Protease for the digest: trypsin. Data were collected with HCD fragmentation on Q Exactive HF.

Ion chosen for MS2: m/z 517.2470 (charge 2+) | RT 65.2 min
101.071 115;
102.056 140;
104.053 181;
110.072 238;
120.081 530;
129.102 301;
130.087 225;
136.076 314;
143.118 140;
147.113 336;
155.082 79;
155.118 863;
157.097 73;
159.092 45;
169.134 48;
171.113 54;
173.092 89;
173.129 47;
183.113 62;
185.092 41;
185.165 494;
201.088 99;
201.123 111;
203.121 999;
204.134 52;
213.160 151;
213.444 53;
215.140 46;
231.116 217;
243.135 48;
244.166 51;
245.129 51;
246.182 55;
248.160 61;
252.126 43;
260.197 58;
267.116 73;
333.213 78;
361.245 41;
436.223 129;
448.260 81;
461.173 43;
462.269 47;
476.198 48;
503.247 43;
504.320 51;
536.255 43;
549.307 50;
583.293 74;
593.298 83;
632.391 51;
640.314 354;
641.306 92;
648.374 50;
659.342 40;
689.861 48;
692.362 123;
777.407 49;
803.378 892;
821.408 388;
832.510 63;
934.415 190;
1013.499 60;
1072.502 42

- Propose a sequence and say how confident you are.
  * VMYGFCSVK [0.99]

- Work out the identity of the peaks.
  147.113 -> y1 | 246.182 -> y2 | 333.213 -> y3 | 436.223 -> y4 | 583.293 -> y5 | 640.314 -> y6 | 803.378 -> y7 | 934.415 -> y8 | 231.116 -> b2 | 129.102 -> y1-H2O | 130.087 -> y1-NH3 | 203.121 -> a2 | 104.053 -> imm. M | 120.081 -> imm. F | 136.076 -> imm. Y

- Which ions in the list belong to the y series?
  y1, y2, y3, y4, y5, y6, y7 and y8.

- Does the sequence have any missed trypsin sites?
  None.

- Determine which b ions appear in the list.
  b2.